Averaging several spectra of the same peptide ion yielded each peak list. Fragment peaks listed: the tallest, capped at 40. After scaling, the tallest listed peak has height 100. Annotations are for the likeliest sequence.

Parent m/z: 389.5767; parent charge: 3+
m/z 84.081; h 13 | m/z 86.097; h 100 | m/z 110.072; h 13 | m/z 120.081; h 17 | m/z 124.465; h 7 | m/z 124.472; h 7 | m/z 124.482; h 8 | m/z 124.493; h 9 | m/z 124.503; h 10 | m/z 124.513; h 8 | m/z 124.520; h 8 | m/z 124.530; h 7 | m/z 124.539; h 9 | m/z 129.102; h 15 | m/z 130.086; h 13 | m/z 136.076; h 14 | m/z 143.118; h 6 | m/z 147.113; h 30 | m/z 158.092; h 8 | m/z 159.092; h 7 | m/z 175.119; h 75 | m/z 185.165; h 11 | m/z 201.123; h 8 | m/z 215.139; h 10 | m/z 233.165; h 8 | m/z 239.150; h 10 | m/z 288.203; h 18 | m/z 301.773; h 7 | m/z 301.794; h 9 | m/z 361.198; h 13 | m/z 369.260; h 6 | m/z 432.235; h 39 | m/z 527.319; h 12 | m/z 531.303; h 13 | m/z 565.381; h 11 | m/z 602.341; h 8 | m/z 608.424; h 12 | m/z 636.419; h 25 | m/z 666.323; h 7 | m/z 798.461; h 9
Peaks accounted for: 86.10 Imm-L/I, 158.09 y1-NH3, 159.09 Imm-W, 175.12 y1, 185.17 a2, 361.20 y2, 369.26 b3, 432.24 y3, 527.32 y9(2+), 531.30 y4, 565.38 b5, 602.34 y5, 608.42 a6, 636.42 b6, 798.46 y7
Ranked matches:
1. IVRPVAVAWR: firm
Matched intensity: 56%

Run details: Taxon: Escherichia coli. MS/MS fragmentation: HCD.